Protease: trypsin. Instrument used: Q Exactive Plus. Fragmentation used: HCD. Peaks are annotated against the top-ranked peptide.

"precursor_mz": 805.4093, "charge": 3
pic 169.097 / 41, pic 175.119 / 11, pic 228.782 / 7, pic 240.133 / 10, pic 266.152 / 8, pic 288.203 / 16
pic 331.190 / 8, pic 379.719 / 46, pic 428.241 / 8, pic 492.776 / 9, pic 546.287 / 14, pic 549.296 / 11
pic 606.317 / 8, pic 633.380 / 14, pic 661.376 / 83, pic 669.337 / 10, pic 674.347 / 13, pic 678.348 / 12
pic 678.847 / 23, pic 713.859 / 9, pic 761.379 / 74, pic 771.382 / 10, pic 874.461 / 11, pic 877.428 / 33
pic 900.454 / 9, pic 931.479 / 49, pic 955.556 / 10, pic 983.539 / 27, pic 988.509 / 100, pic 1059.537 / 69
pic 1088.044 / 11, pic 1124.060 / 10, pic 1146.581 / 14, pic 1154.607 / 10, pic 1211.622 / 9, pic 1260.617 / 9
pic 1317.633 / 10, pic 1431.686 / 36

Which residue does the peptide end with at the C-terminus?
Arginine, symbol R.

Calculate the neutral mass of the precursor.
2413.206 Da, from (m/z − 1.00728) × 3.

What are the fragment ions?
175.119 → y1
288.203 → y2
546.287 → y4
674.347 → y5
761.379 → y6
874.461 → y7
931.479 → y8
988.509 → y9
1059.537 → y10
1146.581 → y11
1260.617 → y13
1317.633 → y14
1431.686 → y16
877.428 → y19 2+
1088.044 → y23 2+
169.097 → b2
240.133 → b3
661.376 → b7
331.190 → b7 2+
379.719 → b8 2+
428.241 → b9 2+
983.539 → b10
549.296 → b12 2+
1154.607 → b13
1211.622 → b14
606.317 → b14 2+
678.348 → b16 2+
713.859 → b17 2+
771.382 → y17-H2O 2+
669.337 → b16-H2O 2+
633.380 → a7
266.152 → int(PAP)

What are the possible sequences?
APAPRPAPPQGGGGGSAGGLSQEELR
ID confidence: very high

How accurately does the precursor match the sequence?
By calculation the m/z is 805.4106, which means an error of -1.6 ppm.